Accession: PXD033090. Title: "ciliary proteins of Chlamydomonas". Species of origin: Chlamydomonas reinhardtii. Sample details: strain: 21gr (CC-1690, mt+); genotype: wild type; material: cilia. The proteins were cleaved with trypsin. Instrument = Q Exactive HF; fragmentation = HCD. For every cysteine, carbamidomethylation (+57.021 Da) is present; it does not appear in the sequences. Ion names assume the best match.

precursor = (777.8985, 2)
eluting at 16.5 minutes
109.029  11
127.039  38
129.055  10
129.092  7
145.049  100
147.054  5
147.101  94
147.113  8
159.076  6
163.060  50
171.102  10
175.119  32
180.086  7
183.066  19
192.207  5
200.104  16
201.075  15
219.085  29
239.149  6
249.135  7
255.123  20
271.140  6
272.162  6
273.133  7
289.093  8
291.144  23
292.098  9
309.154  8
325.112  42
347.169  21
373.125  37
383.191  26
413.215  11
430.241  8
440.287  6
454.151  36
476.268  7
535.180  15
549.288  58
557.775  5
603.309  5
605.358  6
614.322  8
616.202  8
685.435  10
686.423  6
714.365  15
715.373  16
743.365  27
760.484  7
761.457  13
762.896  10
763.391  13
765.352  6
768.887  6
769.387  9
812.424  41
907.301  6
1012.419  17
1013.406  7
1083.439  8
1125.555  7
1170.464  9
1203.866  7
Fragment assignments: b(2)+ (159.076); y(1)+ (175.119); b(3)+ (272.162); int. PPTS (383.191); y(4)-NH3+ (413.215); y(4)+ (430.241); y(10)++ (549.288); b(6)+ (614.322); y(7)+ (715.373); b(7)+ (743.365); prec-H2O++ (768.887); prec-NH3++ (769.387); y(8)+ (812.424); b(11)+ (1125.555)
Sequence: SALADREPPTSPSAR
Estimated confidence: firm
PTMs: none
Chemical formula: C64H107N21O24
Theoretical neutral mass: 1553.7798 Da
Precursor error: +1.7 ppm
Protein match: Cilia- and flagella-associated protein 69 ARM repeats domain-containing protein (CHLRE_03g168200v5, A0A2K3DWV9)
Residues the ladder does not order: S1-A2, A4-D5, P9-S11, P12-A14